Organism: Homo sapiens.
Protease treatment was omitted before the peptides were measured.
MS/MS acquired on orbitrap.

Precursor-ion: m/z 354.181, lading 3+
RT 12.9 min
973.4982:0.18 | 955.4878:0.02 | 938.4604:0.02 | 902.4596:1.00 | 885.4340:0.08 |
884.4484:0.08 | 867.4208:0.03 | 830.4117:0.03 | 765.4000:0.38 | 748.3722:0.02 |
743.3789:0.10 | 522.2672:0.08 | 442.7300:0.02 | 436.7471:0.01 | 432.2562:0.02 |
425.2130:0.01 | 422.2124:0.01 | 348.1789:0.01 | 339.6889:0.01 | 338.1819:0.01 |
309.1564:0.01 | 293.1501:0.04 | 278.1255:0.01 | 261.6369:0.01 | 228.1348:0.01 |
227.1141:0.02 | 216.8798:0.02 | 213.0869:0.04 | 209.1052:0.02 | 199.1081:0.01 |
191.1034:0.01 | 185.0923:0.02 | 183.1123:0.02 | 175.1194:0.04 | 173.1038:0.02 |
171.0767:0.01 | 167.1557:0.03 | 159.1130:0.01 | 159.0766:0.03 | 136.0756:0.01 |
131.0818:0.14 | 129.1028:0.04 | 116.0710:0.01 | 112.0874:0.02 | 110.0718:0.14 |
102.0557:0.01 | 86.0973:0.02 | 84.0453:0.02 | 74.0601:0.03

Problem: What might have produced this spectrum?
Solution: SAHSRPSYR
ID confidence: confident, 99%
Competing matches: nothing close

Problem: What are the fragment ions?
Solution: {"175.1194": "y1", "338.1819": "y2", "425.2130": "y3", "522.2672": "y4", "261.6369": "y4^2", "339.6889": "y5^2", "765.4000": "y6", "902.4596": "y7", "973.4982": "y8", "159.0766": "b2", "748.3722": "y6-NH3", "884.4484": "y7-H2O", "885.4340": "y7-NH3", "442.7300": "y7-H2O^2", "955.4878": "y8-H2O", "278.1255": "b3-H2O", "131.0818": "a2", "348.1789": "prec-H2O^3", "185.0923": "int. PS", "209.1052": "int. AH", "110.0718": "immonium H", "112.0874": "immonium R-NH3", "136.0756": "immonium Y"}

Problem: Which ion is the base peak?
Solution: You are looking at y7 at m/z 902.4596, which corresponds to the last 7 residues (HSRPSYR), charge 1+.